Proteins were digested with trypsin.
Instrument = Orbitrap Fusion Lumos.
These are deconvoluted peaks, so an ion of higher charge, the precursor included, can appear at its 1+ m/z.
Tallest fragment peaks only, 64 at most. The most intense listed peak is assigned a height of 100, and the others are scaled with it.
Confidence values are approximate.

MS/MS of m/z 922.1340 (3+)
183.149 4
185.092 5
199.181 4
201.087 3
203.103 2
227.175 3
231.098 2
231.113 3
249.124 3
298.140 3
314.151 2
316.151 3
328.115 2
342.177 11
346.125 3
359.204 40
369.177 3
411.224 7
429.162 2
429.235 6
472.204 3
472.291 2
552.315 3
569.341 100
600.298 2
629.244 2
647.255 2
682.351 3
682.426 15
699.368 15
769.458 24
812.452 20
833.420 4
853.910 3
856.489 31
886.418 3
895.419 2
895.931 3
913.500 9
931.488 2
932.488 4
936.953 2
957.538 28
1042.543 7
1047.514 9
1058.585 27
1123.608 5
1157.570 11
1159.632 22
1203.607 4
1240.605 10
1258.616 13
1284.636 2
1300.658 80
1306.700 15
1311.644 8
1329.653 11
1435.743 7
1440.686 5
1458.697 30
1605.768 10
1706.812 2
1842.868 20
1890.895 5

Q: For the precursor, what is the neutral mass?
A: First m/z − 1.00728, then × 3: 2763.380 Da.

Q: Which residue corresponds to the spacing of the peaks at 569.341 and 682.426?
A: That is a gap of 113.085, so it matches leucine or isoleucine (L/I) (residue mass 113.084).

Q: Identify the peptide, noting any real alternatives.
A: KVEENVLTEDTAEFTTTSSIPIPSR (0.99)

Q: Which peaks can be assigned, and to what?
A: 359.204 y3; 472.291 y4; 569.341 y5; 682.426 y6; 769.458 y7; 856.489 y8; 957.538 y9; 1058.585 y10; 1159.632 y11; 1306.700 y12; 1435.743 y13; 600.298 b5; 699.368 b6; 812.452 b7; 913.500 b8; 1042.543 b9; 1157.570 b10; 1258.616 b11; 1329.653 b12; 1458.697 b13; 1605.768 b14; 1706.812 b15; 853.910 b15++; 1203.607 b22++; 342.177 y3-NH3; 552.315 y5-NH3; 1240.605 b11-H2O; 1311.644 b12-H2O; 1440.686 b13-H2O; 1890.895 b17-H2O; 185.092 internal-PS; 201.087 internal-AE; 203.103 internal-TT; 231.098 internal-TE; 231.113 internal-FT-H2O; 249.124 internal-FT; 328.115 internal-TED-H2O; 346.125 internal-TED; 472.204 internal-VEEN

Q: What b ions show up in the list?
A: b5, b6, b7, b8, b9, b10, b11, b12, b13, b14, b15 and b22.